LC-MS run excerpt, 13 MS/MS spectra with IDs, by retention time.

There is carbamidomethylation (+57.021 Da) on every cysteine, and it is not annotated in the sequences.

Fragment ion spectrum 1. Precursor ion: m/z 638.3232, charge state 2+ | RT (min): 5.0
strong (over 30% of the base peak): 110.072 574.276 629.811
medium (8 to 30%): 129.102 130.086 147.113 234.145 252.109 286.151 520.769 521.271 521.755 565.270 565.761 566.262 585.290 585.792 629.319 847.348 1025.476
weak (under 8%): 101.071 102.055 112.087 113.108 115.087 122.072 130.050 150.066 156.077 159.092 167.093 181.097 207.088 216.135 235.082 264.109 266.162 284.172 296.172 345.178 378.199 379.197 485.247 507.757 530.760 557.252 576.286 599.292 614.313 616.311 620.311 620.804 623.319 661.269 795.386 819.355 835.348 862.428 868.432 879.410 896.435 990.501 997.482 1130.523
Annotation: imm(Q) (101.071); a_1 (102.055); imm(R-NH3) (112.087); y_1-H2O (129.102); b_1 (130.050); y_1-NH3 (130.086); y_1 (147.113); y_2-H2O (216.135); y_2 (234.145); b_2 (286.151); y_3-H2O (345.178); b_6(2+) (378.199); b_4 (485.247); b_9(2+) (521.755); b_10(2+) (565.270); b_5 (599.292); p-H2O(2+) (629.319); p-NH3(2+) (629.811); b_7-NH3 (795.386); b_8-NH3 (896.435); y_9 (990.501); b_9-NH3 (1025.476)
Call: (ac)-SRQANRGTESK
Match confidence: firm, 99%
PTMs: acetylation on the N-terminus

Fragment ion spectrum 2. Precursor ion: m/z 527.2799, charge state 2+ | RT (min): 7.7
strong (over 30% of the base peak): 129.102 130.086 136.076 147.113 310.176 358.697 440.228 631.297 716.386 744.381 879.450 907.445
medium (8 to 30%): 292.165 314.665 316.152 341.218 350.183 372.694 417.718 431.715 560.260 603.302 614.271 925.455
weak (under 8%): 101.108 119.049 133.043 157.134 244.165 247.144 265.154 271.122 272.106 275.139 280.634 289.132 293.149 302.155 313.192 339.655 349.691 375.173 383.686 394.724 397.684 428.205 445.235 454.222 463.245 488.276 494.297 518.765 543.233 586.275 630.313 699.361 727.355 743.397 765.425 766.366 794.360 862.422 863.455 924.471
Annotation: imm(K) (101.108); y_1-H2O (129.102); y_1-NH3 (130.086); a_1 (133.043); imm(Y) (136.076); y_1 (147.113); b_2-H2O (271.122); b_2-NH3 (272.106); b_4(2+) (280.634); b_2 (289.132); y_2-H2O (292.165); y_2-NH3 (293.149); y_2 (310.176); b_5(2+) (316.152); b_6(2+) (372.694); b_3-NH3 (428.205); b_3 (445.235); b_7(2+) (454.222); y_4 (494.297); p-NH3(2+) (518.765); b_4-NH3 (543.233); b_4 (560.260); a_5 (603.302); b_5-NH3 (614.271); b_5 (631.297); a_6 (716.386); b_6-NH3 (727.355); b_6 (744.381); y_6 (765.425); a_7 (879.450); b_7 (907.445)
Call: CKRDAIYK
Match confidence: firm, 99%
PTMs: only the fixed ones

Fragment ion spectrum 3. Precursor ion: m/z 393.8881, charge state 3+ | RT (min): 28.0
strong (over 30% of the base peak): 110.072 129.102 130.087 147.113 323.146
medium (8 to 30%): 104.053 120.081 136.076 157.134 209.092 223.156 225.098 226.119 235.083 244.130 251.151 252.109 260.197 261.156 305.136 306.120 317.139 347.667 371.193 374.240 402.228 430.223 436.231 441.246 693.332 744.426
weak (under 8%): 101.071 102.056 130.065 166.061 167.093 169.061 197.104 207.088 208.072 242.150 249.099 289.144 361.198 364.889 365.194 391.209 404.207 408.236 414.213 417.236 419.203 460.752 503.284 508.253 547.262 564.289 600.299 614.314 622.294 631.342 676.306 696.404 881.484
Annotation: imm(Q) (101.071); imm(E) (102.056); imm(H) (110.072); y_1-H2O (129.102); y_1-NH3 (130.087); y_1 (147.113); a_2 (157.134); y_2-NH3 (244.130); y_2 (261.156); ANH internal (323.146); NHL internal (365.194); LQE internal (371.193); y_3 (374.240); a_4 (408.236); b_4-NH3 (419.203); b_4 (436.231); y_7(2+) (441.246); y_4 (503.284); HLQE internal (508.253); y_5-NH3 (614.314); y_5 (631.342); y_6 (744.426); y_7 (881.484)
Call: IANHLQELNK
Match confidence: firm, 99%
PTMs: none

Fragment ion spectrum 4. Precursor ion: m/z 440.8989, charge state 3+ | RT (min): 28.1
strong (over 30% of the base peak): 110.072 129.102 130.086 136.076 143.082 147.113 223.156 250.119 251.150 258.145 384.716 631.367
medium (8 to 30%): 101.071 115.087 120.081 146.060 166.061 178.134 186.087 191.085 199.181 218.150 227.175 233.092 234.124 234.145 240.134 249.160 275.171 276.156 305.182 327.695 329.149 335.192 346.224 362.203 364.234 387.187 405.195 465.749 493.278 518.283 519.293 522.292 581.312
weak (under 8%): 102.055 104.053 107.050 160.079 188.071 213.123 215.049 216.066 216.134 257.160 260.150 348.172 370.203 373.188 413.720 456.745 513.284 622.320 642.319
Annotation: imm(H) (110.072); imm(F) (120.081); y_1-H2O (129.102); y_1-NH3 (130.086); imm(Y) (136.076); y_1 (147.113); y_2 (218.150); a_2 (250.119); y_3 (305.182); y_4 (362.203); b_3-H2O (373.188); y_9-H2O(2+) (456.745); y_9(2+) (465.749); y_10-H2O(2+) (513.284); y_10(2+) (522.292)
Call: NYIARFGHGSAK
Match confidence: firm, 99%
PTMs: none

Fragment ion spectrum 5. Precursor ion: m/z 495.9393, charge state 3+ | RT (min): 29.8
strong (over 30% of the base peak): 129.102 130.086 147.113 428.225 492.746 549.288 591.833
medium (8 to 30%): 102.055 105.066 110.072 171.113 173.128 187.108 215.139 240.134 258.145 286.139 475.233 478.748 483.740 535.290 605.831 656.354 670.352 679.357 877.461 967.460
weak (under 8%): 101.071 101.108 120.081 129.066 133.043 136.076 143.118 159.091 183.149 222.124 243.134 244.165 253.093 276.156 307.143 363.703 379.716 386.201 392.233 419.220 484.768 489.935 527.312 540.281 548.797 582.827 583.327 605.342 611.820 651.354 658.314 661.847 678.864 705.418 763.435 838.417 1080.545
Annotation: imm(Q) (101.071); imm(K) (101.108); a_1 (102.055); y_1-H2O (129.102); y_1-NH3 (130.086); GL-CO internal (143.118); y_1 (147.113); GL internal (171.113); EL-CO internal (215.139); EL internal (243.134); y_2-H2O (258.145); y_2 (276.156); b_7-H2O(2+) (419.220); b_7(2+) (428.225); b_8-H2O(2+) (483.740); p-H2O(3+) (489.935); b_8(2+) (492.746); b_9-H2O(2+) (540.281); b_9(2+) (549.288); b_10(2+) (605.831); b_11(2+) (670.352); b_7-NH3 (838.417); b_8-NH3 (967.460); b_9-NH3 (1080.545)
Call: EGLRQRDELIEK
Match confidence: good, 90%
PTMs: none

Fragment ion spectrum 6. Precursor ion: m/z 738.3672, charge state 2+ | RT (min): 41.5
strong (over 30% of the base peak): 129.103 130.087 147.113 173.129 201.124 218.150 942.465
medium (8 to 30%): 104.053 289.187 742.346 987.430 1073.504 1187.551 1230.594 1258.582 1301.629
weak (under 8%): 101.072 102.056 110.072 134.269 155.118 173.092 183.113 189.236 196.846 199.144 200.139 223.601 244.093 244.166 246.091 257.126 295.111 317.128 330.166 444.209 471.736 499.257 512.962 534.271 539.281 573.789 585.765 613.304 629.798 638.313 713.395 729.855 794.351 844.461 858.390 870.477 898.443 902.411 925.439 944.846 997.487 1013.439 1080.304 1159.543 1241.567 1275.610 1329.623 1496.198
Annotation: imm(E) (102.056); imm(M) (104.053); y_1-H2O (129.103); y_1-NH3 (130.087); y_1 (147.113); a_2 (173.129); b_2-H2O (183.113); y_2-H2O (200.139); b_2 (201.124); y_2 (218.150); EN internal (244.093); MN internal (246.091); NAA internal (257.126); y_3 (289.187); MNA internal (317.128); b_3 (330.166); b_4 (444.209); b_8(2+) (471.736); y_5 (534.271); b_5-H2O (539.281); y_10(2+) (573.789); b_10-NH3(2+) (585.765); b_11(2+) (629.798); y_11(2+) (638.313); b_6 (713.395); p-NH3(2+) (729.855); y_8-NH3 (902.411); b_8-NH3 (925.439); b_8 (942.465); b_9 (1073.504); b_10 (1187.551); a_11 (1230.594); b_11-NH3 (1241.567); b_11 (1258.582); y_11 (1275.610); a_12 (1301.629); b_12 (1329.623)
Call: TVENLRNDMNAAK
Match confidence: firm, 99%
PTMs: none

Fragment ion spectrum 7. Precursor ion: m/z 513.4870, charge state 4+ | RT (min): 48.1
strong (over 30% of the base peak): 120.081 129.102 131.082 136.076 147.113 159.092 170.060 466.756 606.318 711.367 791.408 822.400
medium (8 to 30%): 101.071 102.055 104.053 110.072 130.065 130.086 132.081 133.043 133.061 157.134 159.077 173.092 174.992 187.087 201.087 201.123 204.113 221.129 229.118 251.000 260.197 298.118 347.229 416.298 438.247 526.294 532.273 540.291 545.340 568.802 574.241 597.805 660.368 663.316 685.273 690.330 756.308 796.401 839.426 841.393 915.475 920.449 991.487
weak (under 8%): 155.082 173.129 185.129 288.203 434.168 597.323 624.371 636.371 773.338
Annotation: imm(Q) (101.071); imm(E) (102.055); imm(M) (104.053); y_1-H2O (129.102); y_1-NH3 (130.086); a_2 (131.082); imm(C(cam)) (133.043); y_1 (147.113); b_2 (159.077); y_3 (416.298); y_4 (545.340); QERC internal (574.241); y_5 (660.368); y_6 (791.408); y_7 (920.449); y_8 (991.487)
Call: SAQERCQAEAEMDEIRK
Match confidence: firm, 99%
PTMs: only the fixed ones

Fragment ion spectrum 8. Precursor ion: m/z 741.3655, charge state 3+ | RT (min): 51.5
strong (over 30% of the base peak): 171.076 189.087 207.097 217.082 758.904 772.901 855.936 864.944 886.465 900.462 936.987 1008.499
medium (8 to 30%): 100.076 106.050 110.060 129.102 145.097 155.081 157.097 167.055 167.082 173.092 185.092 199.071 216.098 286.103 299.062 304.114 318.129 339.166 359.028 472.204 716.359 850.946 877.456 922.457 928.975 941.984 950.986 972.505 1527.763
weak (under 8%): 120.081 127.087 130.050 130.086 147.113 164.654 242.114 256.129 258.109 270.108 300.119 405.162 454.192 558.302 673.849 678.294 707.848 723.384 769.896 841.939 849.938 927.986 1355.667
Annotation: y_1 (106.050); VG-CO internal (129.102); a_2 (145.097); b_2-H2O (155.081); VG internal (157.097); PS-H2O internal (167.082); b_2 (173.092); PS internal (185.092); y_2-H2O (189.087); TD-H2O internal (199.071); y_2 (207.097); SQ internal (216.098); TD internal (217.082); b_3-H2O (242.114); PSA internal (256.129); TDT-H2O internal (300.119); y_3-H2O (304.114); TDT internal (318.129); y_4-H2O (405.162); PSATD internal (472.204); b_10(2+) (558.302); y_7 (678.294); b_13-NH3(2+) (707.848); b_13(2+) (716.359); b_14(2+) (772.901); b_16-H2O(2+) (855.936); b_16(2+) (864.944); b_17(2+) (900.462); b_18-H2O(2+) (941.984); b_18(2+) (950.986); b_19(2+) (1008.499); b_14-NH3 (1527.763)
Call: ATSQSSIRQRCVGLPSATDTS
Match confidence: good, 90%
PTMs: only the fixed ones

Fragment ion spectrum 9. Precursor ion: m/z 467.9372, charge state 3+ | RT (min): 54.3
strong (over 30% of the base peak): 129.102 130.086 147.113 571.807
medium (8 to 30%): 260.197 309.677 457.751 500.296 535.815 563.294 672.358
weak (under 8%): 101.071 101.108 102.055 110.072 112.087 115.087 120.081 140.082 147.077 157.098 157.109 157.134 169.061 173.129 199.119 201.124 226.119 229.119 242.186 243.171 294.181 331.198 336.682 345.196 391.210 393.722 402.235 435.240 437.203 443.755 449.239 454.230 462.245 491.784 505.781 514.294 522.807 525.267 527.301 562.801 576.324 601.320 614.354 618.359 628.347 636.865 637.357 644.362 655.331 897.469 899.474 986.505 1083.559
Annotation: imm(Q) (101.071); imm(K) (101.108); imm(R-NH3) (112.087); imm(F) (120.081); y_1-H2O (129.102); y_1-NH3 (130.086); y_1 (147.113); LD-CO internal (201.124); PQ internal (226.119); LD internal (229.119); y_2-H2O (242.186); y_2-NH3 (243.171); y_2 (260.197); b_5(2+) (309.677); b_6-NH3(2+) (336.682); b_6(2+) (345.196); b_3 (391.210); b_7(2+) (393.722); b_8-NH3(2+) (449.239); PQLD internal (454.230); b_8(2+) (457.751); b_4 (462.245); b_9-NH3(2+) (505.781); b_9(2+) (514.294); b_10-H2O(2+) (562.801); b_10-NH3(2+) (563.294); b_10(2+) (571.807); b_5-NH3 (601.320); b_11(2+) (628.347); b_6-NH3 (672.358); b_8-NH3 (897.469)
Call: RSFARAPQLDLK
Match confidence: firm, 99%
PTMs: none

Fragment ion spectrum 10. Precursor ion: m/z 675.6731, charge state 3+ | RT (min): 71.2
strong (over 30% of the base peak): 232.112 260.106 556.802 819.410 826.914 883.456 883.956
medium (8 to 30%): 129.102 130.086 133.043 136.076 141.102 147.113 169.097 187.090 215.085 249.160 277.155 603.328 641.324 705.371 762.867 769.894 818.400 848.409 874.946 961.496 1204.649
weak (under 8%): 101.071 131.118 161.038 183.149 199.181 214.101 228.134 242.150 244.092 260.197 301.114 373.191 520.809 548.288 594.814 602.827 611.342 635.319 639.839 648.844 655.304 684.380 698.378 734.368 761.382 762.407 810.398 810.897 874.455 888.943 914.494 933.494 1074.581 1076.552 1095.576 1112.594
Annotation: y_1-H2O (129.102); y_1-NH3 (130.086); a_1 (133.043); imm(Y) (136.076); y_1 (147.113); LN internal (228.134); a_2 (232.112); NE internal (244.092); IY-CO internal (249.160); b_2 (260.106); IY internal (277.155); NEG internal (301.114); b_3 (373.191); y_9-NH3(2+) (602.827); y_9-NH3(2+) M+1 (603.328); y_9(2+) (611.342); y_11(2+) (705.371); y_12-NH3(2+) (761.382); y_12(2+) (769.894); y_13-NH3(2+) (818.400); y_13(2+) (826.914); y_14-H2O(2+) (874.455); y_14-NH3(2+) (874.946); y_14(2+) (883.456); y_14(2+) M+1 (883.956); y_9-NH3 (1204.649)
Call: CVLNEGMPIYRRPYEK
Match confidence: good, 90%
PTMs: only the fixed ones

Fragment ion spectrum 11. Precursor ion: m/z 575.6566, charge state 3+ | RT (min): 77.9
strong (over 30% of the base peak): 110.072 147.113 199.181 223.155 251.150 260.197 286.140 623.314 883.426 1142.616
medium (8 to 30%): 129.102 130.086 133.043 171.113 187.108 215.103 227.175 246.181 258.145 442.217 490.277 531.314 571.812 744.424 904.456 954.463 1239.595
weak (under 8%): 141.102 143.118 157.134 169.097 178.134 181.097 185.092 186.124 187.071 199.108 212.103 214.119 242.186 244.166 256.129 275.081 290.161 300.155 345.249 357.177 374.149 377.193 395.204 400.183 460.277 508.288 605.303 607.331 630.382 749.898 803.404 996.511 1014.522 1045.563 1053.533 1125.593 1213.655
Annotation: y_1-H2O (129.102); y_1-NH3 (130.086); y_1 (147.113); a_2 (199.181); b_2 (227.175); y_2-H2O (242.186); APS internal (256.129); y_2 (260.197); ADV internal (286.140); IAD internal (300.155); ADVA internal (357.177); y_10(2+) (571.812); y_11(2+) (607.331); y_14(2+) (749.898); y_9 (1045.563); y_10-NH3 (1125.593); y_10 (1142.616); y_11 (1213.655)
Call: LIADVAPSAIRENDIK
Match confidence: good, 90%
PTMs: none

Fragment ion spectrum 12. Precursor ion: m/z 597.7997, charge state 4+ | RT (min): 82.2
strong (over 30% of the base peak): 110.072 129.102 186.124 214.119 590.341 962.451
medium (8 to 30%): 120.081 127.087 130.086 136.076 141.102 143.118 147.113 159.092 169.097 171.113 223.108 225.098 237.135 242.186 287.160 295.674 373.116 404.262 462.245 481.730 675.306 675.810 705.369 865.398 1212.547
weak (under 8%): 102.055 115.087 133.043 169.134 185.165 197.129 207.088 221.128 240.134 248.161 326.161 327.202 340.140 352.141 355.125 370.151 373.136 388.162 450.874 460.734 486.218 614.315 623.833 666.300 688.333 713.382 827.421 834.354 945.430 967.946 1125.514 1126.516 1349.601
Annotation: imm(E) (102.055); imm(H) (110.072); y_1-H2O (129.102); y_1-NH3 (130.086); imm(C(cam)) (133.043); imm(Y) (136.076); y_1 (147.113); imm(W) (159.092); a_2 (186.124); HS-H2O internal (207.088); b_2 (214.119); HS internal (225.098); VH internal (237.135); LK internal (242.186); y_2 (248.161); y_4-NH3(2+) (287.160); y_4(2+) (295.674); b_3 (327.202); EEN-H2O internal (355.125); HSY-H2O internal (370.151); PCD internal (373.116); EEN internal (373.136); HSY internal (388.162); y_3 (404.262); b_8-NH3(2+) (462.245); y_7(2+) (481.730); EENI internal (486.218); y_4 (590.341); y_10-H2O(2+) (666.300); y_10(2+) (675.306); y_10(2+) M+1 (675.810); y_5 (705.369); b_6 (713.382); b_7 (827.421); y_6 (865.398); y_7-NH3 (945.430); y_7 (962.451); y_8 (1125.514); y_8 M+1 (1126.516); y_9 (1212.547); y_10 (1349.601)
Call: NVLKEENIVHSYPCDWRTK
Match confidence: firm, 99%
PTMs: only the fixed ones

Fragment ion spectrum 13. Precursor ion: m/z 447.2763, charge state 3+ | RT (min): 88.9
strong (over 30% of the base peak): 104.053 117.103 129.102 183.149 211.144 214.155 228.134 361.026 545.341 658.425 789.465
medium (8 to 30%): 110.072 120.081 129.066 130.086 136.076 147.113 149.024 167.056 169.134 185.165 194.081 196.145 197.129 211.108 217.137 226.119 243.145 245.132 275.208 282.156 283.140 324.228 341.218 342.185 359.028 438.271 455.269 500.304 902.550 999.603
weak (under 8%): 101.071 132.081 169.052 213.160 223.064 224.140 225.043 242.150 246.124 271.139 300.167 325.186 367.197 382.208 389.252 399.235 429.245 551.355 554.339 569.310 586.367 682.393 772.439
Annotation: imm(Q) (101.071); imm(M) (104.053); y_1-H2O (129.102); y_1-NH3 (130.086); y_1 (147.113); b_2-NH3 (211.108); b_2 (228.134); VGN internal (271.139); y_2 (275.208); GNK internal (300.167); IPI internal (324.228); b_3 (341.218); PIM internal (342.185); y_3 (389.252); VGNK internal (399.235); y_4-NH3 (429.245); b_4 (438.271); IPIM internal (455.269); y_9(2+) (500.304); y_5 (545.341); b_5 (551.355); PIMLV internal (554.339); y_6 (658.425); b_6 (682.393); y_7-NH3 (772.439); y_7 (789.465); y_8 (902.550); y_9 (999.603)
Call: VQIPIMLVGNKK
Match confidence: firm, 99%
PTMs: none

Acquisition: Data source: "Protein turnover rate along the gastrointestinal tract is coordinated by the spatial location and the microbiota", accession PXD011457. Organism(s): Mus musculus. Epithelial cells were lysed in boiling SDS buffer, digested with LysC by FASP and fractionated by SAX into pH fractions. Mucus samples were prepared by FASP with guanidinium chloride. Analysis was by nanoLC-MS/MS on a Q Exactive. Sample details: fraction: SAX fraction pH 11. Precursor fragmentation: HCD.